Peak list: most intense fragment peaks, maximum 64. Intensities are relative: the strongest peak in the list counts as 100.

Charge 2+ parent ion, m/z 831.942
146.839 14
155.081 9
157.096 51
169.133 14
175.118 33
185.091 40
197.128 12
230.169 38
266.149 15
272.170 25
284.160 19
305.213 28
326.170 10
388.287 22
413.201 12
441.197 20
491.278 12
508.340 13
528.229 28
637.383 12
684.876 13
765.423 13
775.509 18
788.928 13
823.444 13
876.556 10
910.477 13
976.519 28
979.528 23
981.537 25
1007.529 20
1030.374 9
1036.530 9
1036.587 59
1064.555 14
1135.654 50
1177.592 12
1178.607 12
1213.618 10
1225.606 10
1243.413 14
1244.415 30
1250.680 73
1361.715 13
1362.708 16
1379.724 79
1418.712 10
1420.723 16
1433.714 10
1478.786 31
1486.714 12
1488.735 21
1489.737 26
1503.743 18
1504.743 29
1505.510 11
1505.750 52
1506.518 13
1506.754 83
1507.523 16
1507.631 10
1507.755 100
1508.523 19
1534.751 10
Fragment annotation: y(1) 175.118, y(2) 272.170, y(4) 775.509, y(5) 876.556, y(6) 1036.587, y(7) 1135.654, y(8) 1250.680, y(9) 1379.724, y(10) 1478.786, b(2) 185.091, b(3) 284.160, b(4) 413.201, b(5) 528.229, y(9)-H2O 1361.715, y(9)-NH3 1362.708, b(3)-H2O 266.149, a(2) 157.096, int(PVE) 326.170, int(PVED) 441.197, int(C[+57.0215]TAK[+304.2071]) 765.423, cleaved tag 305.213
Sequence: SPVEDVC[+57.0215]TAK[+304.2071]PR (near certain)
Mods: carbamidomethylation on C7 and a TMTpro tag on K10
Chemical formula: C64[13C]7H120N18[15N]2O23S
Calculated mass: 1661.8731 Da
Backbone bonds with an ion: 9 of 11
Protein match: Antithrombin-III (SERPINC1, P41361)
Protein positions: 35-46
Taxon: Bos taurus
Precursor neutral mass: 1661.869 Da

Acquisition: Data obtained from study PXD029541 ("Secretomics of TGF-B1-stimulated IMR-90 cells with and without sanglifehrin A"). The sample was prepared from Homo sapiens. Protein digestion was performed with trypsin.